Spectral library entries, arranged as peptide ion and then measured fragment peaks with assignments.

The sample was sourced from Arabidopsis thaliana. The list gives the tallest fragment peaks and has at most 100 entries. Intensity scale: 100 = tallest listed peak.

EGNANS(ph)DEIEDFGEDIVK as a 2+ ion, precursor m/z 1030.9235
147.112	39	y1
159.091	21	?
159.112	5	?
169.061	9	b2-H2O
178.053	13	?
186.087	9	internal NA
187.071	6	b2
202.081	7	?
210.025	24	?
227.101	5	?
246.180	39	y2
283.103	71	b3-H2O
299.098	7	?
301.113	41	b3
302.096	6	internal GED
314.096	5	?
326.142	14	?
327.128	5	?
344.156	9	a4
354.139	29	b4-H2O
354.176	7	?
355.161	7	?
359.263	21	y3
372.149	21	b4
382.171	10	?
388.160	5	?
406.134	7	?
415.179	5	internal GEDI
423.160	5	?
424.147	6	?
428.139	10	?
449.165	8	internal EDFG
451.154	12	?
468.182	14	b5-H2O
469.167	9	b5-NH3
474.291	33	y4
486.194	11	b5
537.200	7	?
538.188	9	?
541.223	7	?
544.272	5	?
545.291	8	?
555.218	5	b6-H3PO4
564.191	6	?
566.364	10	?
603.334	10	y5
635.204	14	?
636.197	7	?
652.232	11	?
653.219	14	?
660.354	74	y6
670.249	7	?
693.223	7	?
753.280	5	?
764.247	14	?
765.230	9	?
781.271	33	?
782.260	28	?
796.355	11	y14-H3PO4++
799.283	10	b8-H3PO4
806.320	8	?
807.425	61	y7
826.448	5	?
831.879	5	y15-H3PO4++
832.380	6	y15-H3PO4++ iso1
866.361	5	?
877.318	7	?
879.251	5	b8-H2O
889.399	5	?
894.349	9	?
895.344	14	?
905.398	6	?
912.364	7	b9-H3PO4
922.449	64	y8
964.420	10	?
972.923	10	?
973.417	16	?
981.937	6	parent-H3PO4++
982.435	13	parent-H3PO4++ iso1
1022.448	5	?
1023.408	5	?
1024.399	6	?
1033.480	19	y9-H2O
1051.491	100	y9
1138.426	5	?
1139.384	6	b10
1158.541	5	?
1164.573	55	y10
1174.542	5	?
1275.606	9	y11-H2O
1288.550	7	?
1293.620	25	y11
1408.638	18	y12
1477.666	29	y13-H3PO4
1571.879	5	?
1575.640	12	y13
1591.709	34	y14-H3PO4
1622.729	5	?
1662.735	6	y15-H3PO4
1689.686	6	y14
How sure: 99%